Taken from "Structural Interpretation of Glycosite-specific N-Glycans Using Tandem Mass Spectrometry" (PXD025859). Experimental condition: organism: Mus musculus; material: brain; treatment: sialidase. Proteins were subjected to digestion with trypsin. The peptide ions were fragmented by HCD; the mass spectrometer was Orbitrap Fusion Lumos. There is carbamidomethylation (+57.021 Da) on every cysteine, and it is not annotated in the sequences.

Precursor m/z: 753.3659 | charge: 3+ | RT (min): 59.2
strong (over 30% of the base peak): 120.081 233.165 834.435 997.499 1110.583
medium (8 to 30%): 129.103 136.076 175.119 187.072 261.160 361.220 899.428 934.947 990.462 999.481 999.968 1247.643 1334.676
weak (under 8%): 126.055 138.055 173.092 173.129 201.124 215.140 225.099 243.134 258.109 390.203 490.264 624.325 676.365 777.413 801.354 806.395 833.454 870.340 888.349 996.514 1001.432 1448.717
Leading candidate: FIEAGQ[Deamidated]YNSHLYGTSVQ[Deamidated]SVR
Match confidence: good, 95%
Mods: deamidation on Q6 and deamidation on Q17
Formula: C100H148N26O34
Monoisotopic mass: 2257.0651 Da
Explained intensity: 84%
Backbone bonds with an ion: 15 of 19
Measured neutral mass: 2257.076 Da
Residues whose order the peaks leave open: F1-I2, G5-Q6, S15-V16, S18-V19
Matched peaks: imm F at 120.081, imm Y at 136.076, y1 at 175.119, int(GQ[Deamidated]) at 187.072, int(IE-CO) at 215.140, int(SH) at 225.099, a2 at 233.165, int(IE) at 243.134, int(EAG) at 258.109, b2 at 261.160, y3 at 361.220, b3 at 390.203, y4 at 490.264, y11^2+ at 624.325, y6 at 676.365, y7 at 777.413, y14^2+ at 806.395, y8 at 834.435, y16^2+ at 899.428, y17^2+ at 934.947, y18-H2O^2+ at 990.462, y9 at 997.499, y10 at 1110.583, y11 at 1247.643, y12 at 1334.676, y13 at 1448.717